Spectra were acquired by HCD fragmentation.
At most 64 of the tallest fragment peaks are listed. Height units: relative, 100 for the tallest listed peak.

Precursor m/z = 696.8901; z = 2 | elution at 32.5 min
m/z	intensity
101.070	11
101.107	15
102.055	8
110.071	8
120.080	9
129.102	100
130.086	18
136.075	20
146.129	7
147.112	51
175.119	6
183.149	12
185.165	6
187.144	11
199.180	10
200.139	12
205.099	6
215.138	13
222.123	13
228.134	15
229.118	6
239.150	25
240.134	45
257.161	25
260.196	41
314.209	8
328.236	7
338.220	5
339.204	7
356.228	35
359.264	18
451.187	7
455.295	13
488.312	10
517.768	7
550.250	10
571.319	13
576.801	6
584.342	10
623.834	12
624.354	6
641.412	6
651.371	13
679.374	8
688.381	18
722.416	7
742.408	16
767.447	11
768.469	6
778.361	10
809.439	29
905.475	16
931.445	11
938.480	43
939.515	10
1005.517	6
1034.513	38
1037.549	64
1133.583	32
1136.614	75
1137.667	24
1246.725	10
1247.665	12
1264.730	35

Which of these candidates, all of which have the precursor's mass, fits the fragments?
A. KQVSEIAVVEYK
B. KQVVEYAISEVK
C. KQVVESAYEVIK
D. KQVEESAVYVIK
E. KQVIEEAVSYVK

Choice C (KQVVESAYEVIK).

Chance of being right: 0.99
What each peak is: 101.070 -> imm. Q, 101.107 -> a1, 102.055 -> imm. E, 129.102 -> y1-H2O, 130.086 -> y1-NH3, 136.075 -> imm. Y, 147.112 -> y1, 200.139 -> int. QV-CO, 228.134 -> int. QV, 229.118 -> int. VE, 239.150 -> b2-H2O, 240.134 -> b2-NH3, 257.161 -> b2, 260.196 -> y2, 328.236 -> a3, 338.220 -> b3-H2O, 339.204 -> b3-NH3, 356.228 -> b3, 359.264 -> y3, 455.295 -> b4, 488.312 -> y4, 584.342 -> b5, 623.834 -> b11^2+, 651.371 -> y5, 688.381 -> p-NH3^2+, 742.408 -> b7, 809.439 -> y7, 905.475 -> b8, 938.480 -> y8, 1034.513 -> b9, 1037.549 -> y9, 1133.583 -> b10, 1136.614 -> y10